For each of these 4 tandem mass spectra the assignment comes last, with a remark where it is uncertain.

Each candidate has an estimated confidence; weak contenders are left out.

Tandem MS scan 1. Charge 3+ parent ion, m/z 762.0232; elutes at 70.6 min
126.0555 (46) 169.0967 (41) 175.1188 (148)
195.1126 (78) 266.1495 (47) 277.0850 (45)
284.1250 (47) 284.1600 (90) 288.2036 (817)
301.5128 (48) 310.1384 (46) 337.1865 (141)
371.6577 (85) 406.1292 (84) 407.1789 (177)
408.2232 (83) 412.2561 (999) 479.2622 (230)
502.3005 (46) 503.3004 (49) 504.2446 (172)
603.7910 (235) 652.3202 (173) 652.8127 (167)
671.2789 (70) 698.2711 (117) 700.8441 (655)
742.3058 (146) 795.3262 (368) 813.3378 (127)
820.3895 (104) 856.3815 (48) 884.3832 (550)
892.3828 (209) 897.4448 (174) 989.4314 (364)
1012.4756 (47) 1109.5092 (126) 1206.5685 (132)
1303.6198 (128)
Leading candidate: M(+15.99)EEPPAAAAPPPPN(+0.98)GAGGAGDPPAK, 98%
Error: +0.0 ppm; From protein: Heterogeneous nuclear ribonucleoprotein M (HNRNPM, A0A8V1AIA0); Taxon: Gallus gallus
Fragment matches: 169.0967 int. PA, 195.1126 int. PP, 266.1495 int. PPA, 277.0850 b2, 310.1384 int. PPN(+0.98), 337.1865 int. PPAA, 406.1292 b3, 408.2232 int. PPAAA, 412.2561 y4, 479.2622 int. PPAAAA, 504.2446 int. PPPPN(+0.98), 603.7910 y14^2+, 652.3202 y15^2+, 671.2789 b6, 700.8441 y16^2+, 742.3058 b7, 795.3262 b8-H2O, 813.3378 b8, 820.3895 b9-CH4SO, 856.3815 a9, 884.3832 b9, 897.4448 y11, 1012.4756 y12, 1109.5092 y13, 1206.5685 y14, 1303.6198 y15

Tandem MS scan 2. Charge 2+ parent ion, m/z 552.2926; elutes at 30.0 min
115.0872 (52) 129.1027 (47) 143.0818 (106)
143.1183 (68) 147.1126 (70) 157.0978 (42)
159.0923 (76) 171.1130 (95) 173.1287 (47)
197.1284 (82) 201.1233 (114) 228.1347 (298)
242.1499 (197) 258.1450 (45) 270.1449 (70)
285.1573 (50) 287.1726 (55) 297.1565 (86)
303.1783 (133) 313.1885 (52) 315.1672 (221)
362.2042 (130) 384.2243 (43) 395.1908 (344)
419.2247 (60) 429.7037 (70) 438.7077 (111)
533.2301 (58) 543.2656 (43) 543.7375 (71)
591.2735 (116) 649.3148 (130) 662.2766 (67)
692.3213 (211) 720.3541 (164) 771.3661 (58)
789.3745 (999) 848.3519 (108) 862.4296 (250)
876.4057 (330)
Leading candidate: AAVAAATESAGGK, 90%
Error: +8.0 ppm; From protein: Heterogeneous nuclear ribonucleoprotein M (HNRNPM, A0A8V1AIA0); Taxon: Gallus gallus
Fragment matches: 115.0872 a2, 129.1027 y1-H2O, 143.0818 b2, 147.1126 y1, 242.1499 b3, 313.1885 b4, 315.1672 y4-NH3, 384.2243 b5, 419.2247 y5, 649.3148 y7, 720.3541 y8, 862.4296 y10

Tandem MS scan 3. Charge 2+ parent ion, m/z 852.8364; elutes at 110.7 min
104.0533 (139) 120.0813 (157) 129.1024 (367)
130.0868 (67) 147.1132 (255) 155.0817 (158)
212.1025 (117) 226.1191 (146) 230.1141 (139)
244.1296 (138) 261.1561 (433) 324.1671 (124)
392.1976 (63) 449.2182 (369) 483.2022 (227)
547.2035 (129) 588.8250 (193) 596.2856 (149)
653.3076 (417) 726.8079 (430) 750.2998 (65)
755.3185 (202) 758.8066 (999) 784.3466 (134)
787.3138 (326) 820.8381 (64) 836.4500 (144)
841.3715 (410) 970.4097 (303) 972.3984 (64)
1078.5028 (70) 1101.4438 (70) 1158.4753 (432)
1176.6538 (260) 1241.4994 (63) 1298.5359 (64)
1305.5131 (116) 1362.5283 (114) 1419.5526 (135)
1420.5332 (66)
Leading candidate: MGPGGM(+15.99)GMEGMGFGMNK, 99%
Error: -0.9 ppm; From protein: Heterogeneous nuclear ribonucleoprotein M (HNRNPM, A0A8V1AIA0); Taxon: Gallus gallus
Fragment matches: 104.0533 imm. M, 120.0813 imm. F, 129.1024 y1-H2O, 130.0868 y1-NH3, 147.1132 y1, 155.0817 int. GP, 212.1025 int. GPG, 244.1296 y2-NH3, 261.1561 y2, 392.1976 y3, 449.2182 y4, 483.2022 b6-CH4SO, 547.2035 b6, 596.2856 y5, 653.3076 y6, 726.8079 y15-CH4SO^2+, 750.2998 y15-NH3^2+, 755.3185 y16-CH4SO^2+, 758.8066 y15^2+, 784.3466 y7, 787.3138 y16^2+, 820.8381 p-CH4SO^2+, 841.3715 y8, 970.4097 y9, 1101.4438 y10, 1158.4753 y11, 1298.5359 y13-CH4SO, 1305.5131 y12, 1362.5283 y13, 1419.5526 y14

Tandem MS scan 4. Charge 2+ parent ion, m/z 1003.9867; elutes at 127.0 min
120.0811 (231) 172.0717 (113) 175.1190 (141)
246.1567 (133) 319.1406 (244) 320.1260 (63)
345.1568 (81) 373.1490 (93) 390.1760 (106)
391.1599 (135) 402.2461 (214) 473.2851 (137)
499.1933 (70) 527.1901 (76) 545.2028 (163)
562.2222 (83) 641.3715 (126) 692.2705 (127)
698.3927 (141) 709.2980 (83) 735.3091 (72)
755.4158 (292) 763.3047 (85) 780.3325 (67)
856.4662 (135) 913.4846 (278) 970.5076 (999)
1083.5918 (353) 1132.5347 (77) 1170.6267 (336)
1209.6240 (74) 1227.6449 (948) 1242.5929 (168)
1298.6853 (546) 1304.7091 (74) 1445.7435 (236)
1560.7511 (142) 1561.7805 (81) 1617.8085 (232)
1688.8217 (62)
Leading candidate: GNFAGN(+0.98)FAGSLGGTGGPAAGVAR, 80%
Fragment matches: 120.0811 imm. F, 172.0717 b2, 175.1190 y1, 246.1567 y2, 319.1406 b3, 320.1260 int. GN(+0.98)F, 373.1490 b4-NH3, 390.1760 b4, 391.1599 int. FAGN(+0.98), 402.2461 y4, 473.2851 y5, 545.2028 b6-NH3, 562.2222 b6, 641.3715 y7, 692.2705 b7-NH3, 698.3927 y8, 709.2980 b7, 755.4158 y9, 763.3047 b8-NH3, 780.3325 b8, 856.4662 y10, 913.4846 y11, 970.5076 y12, 1083.5918 y13, 1170.6267 y14, 1209.6240 y15-H2O, 1227.6449 y15, 1298.6853 y16, 1445.7435 y17, 1617.8085 y19, 1688.8217 y20

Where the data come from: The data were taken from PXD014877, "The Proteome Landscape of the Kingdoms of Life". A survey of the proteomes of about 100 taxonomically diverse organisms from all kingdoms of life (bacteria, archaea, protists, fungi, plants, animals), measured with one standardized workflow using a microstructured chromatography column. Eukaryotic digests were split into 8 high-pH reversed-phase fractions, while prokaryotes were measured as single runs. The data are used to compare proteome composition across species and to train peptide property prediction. Sample details: organism: Gallus gallus; fraction: high-pH fraction 7. Protein cleavage by trypsin. Precursors were fragmented using HCD; instrument: Q Exactive.